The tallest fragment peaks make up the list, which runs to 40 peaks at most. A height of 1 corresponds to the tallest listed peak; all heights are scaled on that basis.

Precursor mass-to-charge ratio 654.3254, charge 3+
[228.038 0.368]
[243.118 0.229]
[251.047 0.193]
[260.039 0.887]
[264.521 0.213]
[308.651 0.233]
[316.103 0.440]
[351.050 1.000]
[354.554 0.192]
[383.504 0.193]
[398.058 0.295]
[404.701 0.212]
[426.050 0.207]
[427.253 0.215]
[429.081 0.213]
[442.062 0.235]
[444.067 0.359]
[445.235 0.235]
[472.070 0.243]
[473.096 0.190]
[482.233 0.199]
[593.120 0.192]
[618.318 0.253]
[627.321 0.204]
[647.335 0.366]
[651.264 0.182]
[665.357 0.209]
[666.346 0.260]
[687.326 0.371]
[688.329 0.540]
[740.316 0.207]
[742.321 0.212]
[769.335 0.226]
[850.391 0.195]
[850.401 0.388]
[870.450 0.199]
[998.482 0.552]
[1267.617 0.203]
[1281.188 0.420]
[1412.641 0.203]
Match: RNELNLEELYAPENEK
P(correct): 90%
Could also be: -
Modified residues: none
Theoretical neutral mass: 1959.9538 Da
Share of listed intensity explained: 15%
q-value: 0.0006
Protein match: ATPase synthesis protein 25, mitochondrial (ATP25, Q03153)
Protein positions: 237-252
Species: Saccharomyces cerevisiae
Precursor neutral mass: 1959.954 Da
What each peak is:
* 308.651 = y5^2
* 687.326 = y6
* 850.391 = y7
* 482.233 = y8^2
* 627.321 = b5
* 998.482 = b8

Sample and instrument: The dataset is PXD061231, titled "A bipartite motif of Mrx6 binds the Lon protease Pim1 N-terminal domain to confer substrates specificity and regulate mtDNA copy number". The specimen is from Saccharomyces cerevisiae. The sample: material: mitochondria. Protease: trypsin. Acquisition was done on impact II. The software merged each recognised isotope cluster into one peak at charge 1.